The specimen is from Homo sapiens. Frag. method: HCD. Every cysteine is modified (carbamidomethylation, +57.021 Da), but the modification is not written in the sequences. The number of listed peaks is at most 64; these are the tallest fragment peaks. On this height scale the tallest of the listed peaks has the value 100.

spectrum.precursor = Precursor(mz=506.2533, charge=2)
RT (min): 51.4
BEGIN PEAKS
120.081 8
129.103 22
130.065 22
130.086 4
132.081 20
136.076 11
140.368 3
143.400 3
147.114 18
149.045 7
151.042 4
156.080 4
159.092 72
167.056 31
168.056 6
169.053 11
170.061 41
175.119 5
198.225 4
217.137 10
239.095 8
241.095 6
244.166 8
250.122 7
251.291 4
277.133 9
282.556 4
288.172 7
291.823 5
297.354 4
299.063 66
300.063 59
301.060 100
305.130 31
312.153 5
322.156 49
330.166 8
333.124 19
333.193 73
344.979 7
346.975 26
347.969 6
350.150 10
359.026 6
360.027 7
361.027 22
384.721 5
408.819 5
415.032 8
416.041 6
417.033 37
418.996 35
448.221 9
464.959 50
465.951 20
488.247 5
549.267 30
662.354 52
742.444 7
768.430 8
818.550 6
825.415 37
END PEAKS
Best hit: WYLTDWK
Estimated probability: 0.99
Runners-up: none
Precursor error: +5.8 ppm
Intensity explained: 33%
From protein: NHS-like protein 2 (NHSL2, Q5HYW2)
Location: 638-644
Measured neutral mass: 1010.492 Da
Fragment matches: y1-H2O (129.103), y1-NH3 (130.086), immonium Y (136.076), y1 (147.114), immonium W (159.092), a2 (322.156), LTD internal (330.166), y2 (333.193), b2 (350.150), y3 (448.221), y4 (549.267), y5 (662.354), y6 (825.415)